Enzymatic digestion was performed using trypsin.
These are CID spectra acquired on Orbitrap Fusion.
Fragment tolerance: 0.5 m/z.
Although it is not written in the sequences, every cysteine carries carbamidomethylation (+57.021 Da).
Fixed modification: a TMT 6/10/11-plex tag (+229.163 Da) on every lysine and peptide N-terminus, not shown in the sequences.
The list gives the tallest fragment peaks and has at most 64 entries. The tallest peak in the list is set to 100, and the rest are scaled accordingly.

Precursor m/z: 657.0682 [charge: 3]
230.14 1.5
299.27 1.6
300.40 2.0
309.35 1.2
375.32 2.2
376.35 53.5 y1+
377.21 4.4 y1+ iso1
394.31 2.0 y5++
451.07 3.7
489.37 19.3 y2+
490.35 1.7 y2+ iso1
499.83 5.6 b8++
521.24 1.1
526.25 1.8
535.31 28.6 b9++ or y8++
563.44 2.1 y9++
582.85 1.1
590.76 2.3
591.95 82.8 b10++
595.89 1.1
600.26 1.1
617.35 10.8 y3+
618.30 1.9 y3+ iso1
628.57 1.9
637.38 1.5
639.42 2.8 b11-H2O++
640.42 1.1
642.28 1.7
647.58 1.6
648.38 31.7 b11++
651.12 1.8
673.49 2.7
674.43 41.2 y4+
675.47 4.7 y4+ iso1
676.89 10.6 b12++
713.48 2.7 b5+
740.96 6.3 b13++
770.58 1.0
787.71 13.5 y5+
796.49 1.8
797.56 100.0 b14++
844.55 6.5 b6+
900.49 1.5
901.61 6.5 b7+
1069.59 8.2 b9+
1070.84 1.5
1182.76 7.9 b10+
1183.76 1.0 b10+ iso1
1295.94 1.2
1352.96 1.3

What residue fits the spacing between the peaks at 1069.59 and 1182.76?
Observed difference: 113.17. Matching residue: leucine or isoleucine (L/I). Residue mass: 113.08.

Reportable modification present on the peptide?
Nope.

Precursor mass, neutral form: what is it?
Mass (neutral) 1968.183 Da, computed as (m/z − 1.00728) × 3.

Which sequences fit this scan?
LLGEAMGPALIGQLK (0.99)

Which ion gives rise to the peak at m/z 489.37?
The signal at m/z 489.37 is annotated y2+: the last 2 residues (LK), charge 1+.

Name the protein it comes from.
Narbonolide/10-deoxymethynolide synthase PikA1 (PAPYR_8948, A0ABQ8U9J5), residues 11064 to 11078.

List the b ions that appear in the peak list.
b5, b6, b7, b8, b9, b10, b11, b12, b13 and b14.

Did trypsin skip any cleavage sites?
None.